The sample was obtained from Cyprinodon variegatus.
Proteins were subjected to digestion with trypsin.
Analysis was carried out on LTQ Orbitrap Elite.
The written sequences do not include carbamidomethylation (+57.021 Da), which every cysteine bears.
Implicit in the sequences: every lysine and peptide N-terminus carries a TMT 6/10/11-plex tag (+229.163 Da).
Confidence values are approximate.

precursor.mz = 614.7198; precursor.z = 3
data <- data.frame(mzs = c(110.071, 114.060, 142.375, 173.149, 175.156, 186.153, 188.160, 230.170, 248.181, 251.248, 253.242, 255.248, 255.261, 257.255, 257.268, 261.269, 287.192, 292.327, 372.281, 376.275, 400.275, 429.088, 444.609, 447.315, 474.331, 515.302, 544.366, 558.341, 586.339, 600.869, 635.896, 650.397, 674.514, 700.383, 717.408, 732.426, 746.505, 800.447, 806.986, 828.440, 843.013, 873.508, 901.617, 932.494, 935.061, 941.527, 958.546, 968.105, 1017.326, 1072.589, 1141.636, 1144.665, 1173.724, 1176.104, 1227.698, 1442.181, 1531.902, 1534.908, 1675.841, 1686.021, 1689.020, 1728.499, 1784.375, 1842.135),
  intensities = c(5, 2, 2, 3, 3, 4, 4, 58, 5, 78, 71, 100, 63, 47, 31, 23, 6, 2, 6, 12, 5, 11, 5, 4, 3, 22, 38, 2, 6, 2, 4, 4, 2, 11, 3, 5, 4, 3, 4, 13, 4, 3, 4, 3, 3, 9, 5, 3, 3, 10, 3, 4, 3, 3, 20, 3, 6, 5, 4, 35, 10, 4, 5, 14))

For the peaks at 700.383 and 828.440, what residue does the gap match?
The interval measures 128.057 and matches glutamine (Q), residue mass 128.059.

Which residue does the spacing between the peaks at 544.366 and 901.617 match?
Gap: 357.251 | Match: lysine (K) with a TMT 6/10/11-plex tag | Residue mass: 357.258

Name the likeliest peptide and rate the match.
GIDANQLKPAK (0.99)

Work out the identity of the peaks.
230.17 [cleaved tag]; 287.19 [b(1)]; 372.28 [a(2)]; 376.28 [y(1)]; 400.28 [b(2)]; 447.32 [y(2)]; 515.30 [b(3)]; 544.37 [y(3)]; 558.34 [a(4)]; 586.34 [b(4)]; 700.38 [b(5)]; 800.45 [a(6)]; 828.44 [b(6)]; 901.62 [y(4)]; 941.53 [b(7)]; 1842.14 [prec]

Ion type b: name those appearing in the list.
b1, b2, b3, b4, b5, b6 and b7.